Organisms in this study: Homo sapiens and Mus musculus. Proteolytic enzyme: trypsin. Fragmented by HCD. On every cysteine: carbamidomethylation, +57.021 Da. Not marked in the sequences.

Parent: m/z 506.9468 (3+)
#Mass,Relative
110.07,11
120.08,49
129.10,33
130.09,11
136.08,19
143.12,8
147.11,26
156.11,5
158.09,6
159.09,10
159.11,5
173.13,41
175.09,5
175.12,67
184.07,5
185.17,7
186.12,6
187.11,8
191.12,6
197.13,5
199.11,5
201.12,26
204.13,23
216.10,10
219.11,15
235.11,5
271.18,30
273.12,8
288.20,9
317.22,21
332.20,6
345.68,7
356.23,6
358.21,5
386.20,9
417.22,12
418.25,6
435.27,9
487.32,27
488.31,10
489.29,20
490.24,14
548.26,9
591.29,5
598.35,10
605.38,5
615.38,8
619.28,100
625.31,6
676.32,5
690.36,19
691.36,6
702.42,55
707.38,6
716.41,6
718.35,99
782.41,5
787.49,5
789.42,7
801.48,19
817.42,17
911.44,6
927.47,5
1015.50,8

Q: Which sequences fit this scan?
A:
#1 ARFDEVVSQGLLGK (confidence 99%)

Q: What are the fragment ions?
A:
120.08 immonium F
129.10 y1-H2O
130.09 y1-NH3
147.11 y1
159.11 y3(2+)
186.12 y2-H2O
187.11 y2-NH3
204.13 y2
216.10 internal-SQ
273.12 internal-SQG
317.22 y3
386.20 internal-SQGL
487.32 y5
490.24 b4
591.29 a5
598.35 y6-NH3
615.38 y6
619.28 b5
690.36 a6
702.42 y7
718.35 b6
789.42 a7
801.48 y8
817.42 b7